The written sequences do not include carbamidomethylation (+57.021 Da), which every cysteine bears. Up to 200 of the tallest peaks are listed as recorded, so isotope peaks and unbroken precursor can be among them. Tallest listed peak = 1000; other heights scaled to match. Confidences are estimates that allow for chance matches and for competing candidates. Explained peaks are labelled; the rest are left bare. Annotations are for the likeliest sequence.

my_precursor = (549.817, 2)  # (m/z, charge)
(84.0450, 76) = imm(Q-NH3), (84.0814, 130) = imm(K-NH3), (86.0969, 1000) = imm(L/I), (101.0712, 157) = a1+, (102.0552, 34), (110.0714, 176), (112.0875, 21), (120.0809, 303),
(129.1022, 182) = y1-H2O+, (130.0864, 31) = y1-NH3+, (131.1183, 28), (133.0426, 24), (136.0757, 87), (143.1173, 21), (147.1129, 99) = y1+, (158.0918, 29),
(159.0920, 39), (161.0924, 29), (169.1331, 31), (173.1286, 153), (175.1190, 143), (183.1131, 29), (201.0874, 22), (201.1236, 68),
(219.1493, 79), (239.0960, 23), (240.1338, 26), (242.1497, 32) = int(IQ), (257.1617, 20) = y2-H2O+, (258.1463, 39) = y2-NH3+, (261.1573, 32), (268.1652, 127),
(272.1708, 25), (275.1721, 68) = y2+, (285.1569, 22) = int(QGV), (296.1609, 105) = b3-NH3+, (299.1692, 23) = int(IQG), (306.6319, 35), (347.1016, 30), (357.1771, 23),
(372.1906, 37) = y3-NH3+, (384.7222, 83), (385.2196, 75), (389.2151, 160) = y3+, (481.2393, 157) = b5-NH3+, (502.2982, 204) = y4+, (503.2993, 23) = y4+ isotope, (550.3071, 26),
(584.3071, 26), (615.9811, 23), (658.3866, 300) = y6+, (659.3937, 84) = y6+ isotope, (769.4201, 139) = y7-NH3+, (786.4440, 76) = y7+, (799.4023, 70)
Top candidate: QAIQGVLNQK
ID confidence: 0.99
Formula: C47H83N15O15
Theoretical neutral mass: 1097.6193 Da
Share of listed intensity explained: 62%
Bonds covered: 6 of 9
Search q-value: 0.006
Source protein: Alpha-macroglobulin receptor-binding domain-containing protein (DPMN_187016, A0A9D4DN83)
Neutral mass: 1097.619 Da
Residues the ladder does not order: Q1-I3, G5-V6

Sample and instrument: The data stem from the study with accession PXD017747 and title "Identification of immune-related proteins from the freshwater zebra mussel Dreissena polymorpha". The material is from Dreissena polymorpha. The proteins underwent trypsin digestion. These spectra were measured on Q Exactive HF.